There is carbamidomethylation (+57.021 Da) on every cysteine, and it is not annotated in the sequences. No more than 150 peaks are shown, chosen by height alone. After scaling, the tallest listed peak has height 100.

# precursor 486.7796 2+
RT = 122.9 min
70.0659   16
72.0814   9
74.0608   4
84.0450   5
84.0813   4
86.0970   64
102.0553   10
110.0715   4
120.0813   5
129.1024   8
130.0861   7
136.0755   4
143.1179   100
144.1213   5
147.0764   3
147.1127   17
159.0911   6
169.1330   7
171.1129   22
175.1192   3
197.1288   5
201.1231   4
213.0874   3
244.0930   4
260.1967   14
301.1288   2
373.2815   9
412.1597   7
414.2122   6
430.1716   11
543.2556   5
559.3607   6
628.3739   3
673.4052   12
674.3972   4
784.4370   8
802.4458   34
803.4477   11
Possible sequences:
#1 GLENWLLK [99%]
Modifications: none | Precursor mass error: +0.6 ppm | Backbone bonds with an ion: 6 of 7 | Protein match: Nuclear receptor coactivator 4 (NCOA4, Q13772) | Protein positions: 256-263 | Taxon: Homo sapiens | Precursor neutral mass: 971.545 Da
Matched peaks: imm(E-H2O) 84.05, imm(K-NH3) 84.08, imm(L/I) 86.10, imm(E) 102.06, y1-H2O 129.10, y1-NH3 130.09, a2 143.12, a2 M+1 144.12, y1 147.11, imm(W) 159.09, b2 171.11, internal EN 244.09, y2 260.20, internal NW 301.13, y3 373.28, internal ENW-H2O 412.16, internal NWL 414.21, internal ENW 430.17, internal LENW 543.26, y4 559.36, y5 673.41, y6-H2O 784.44, y6 802.45, y6 M+1 803.45

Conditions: Source species: Homo sapiens. Protease used: trypsin. The spectra come from Q Exactive Plus, and fragmentation was by HCD.